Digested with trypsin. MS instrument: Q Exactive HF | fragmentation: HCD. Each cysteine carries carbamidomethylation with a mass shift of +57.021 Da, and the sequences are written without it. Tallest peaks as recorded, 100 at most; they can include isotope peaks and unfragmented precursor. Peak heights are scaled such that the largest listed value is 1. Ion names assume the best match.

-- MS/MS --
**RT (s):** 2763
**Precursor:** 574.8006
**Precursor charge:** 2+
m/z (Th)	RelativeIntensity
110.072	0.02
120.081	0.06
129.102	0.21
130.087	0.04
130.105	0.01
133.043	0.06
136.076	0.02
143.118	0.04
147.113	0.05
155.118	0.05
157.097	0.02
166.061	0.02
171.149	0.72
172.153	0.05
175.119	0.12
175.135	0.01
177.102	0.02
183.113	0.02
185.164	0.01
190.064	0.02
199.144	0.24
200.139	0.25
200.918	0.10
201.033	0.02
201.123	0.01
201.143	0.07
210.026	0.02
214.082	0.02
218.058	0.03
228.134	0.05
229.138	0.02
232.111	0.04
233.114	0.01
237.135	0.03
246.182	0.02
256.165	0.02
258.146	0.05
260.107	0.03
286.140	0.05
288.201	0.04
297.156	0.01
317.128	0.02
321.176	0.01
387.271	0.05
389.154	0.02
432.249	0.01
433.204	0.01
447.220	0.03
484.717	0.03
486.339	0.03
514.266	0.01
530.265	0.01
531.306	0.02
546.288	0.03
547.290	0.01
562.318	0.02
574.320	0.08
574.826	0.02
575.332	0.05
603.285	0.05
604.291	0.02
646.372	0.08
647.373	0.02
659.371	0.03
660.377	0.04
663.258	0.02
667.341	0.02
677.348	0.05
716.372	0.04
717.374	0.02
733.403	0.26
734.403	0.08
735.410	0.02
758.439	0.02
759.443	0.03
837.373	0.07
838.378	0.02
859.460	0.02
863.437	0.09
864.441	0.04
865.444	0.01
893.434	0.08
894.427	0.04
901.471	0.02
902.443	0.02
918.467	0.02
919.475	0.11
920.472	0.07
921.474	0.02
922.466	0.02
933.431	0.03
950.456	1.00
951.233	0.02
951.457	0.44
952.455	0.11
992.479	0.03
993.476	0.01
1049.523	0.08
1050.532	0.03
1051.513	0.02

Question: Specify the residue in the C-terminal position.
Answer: K, lysine.

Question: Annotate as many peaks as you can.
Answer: 147.11 -> y1 +K, 321.18 -> y3 +SS, 562.32 -> y5 +LQ, 677.35 -> y6 +D, 837.37 -> y7 +C, 950.46 -> y8 +L, 1049.52 -> y9 +V, 199.14 -> b2 +VV, 129.10 -> y1-H2O, 130.09 -> y1-NH3, 933.43 -> y8-NH3, 171.15 -> a2, 133.04 -> imm C(cam), 130.11 -> y1-H2O isotope, 172.15 -> a2 isotope, 838.38 -> y7 isotope, 951.46 -> y8 isotope, 952.46 -> y8 2nd isotope, 1050.53 -> y9 isotope

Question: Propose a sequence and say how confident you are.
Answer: VVLCDLQSSK
Assignment confidence: 99%

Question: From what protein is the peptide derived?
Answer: 3-hydroxyacyl-CoA dehydrogenase type-2 (GEV33_007265, A0A8J6LCI3), residues 31 to 40.

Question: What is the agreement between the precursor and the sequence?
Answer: Error -3.5 ppm vs. calculated m/z 574.8026.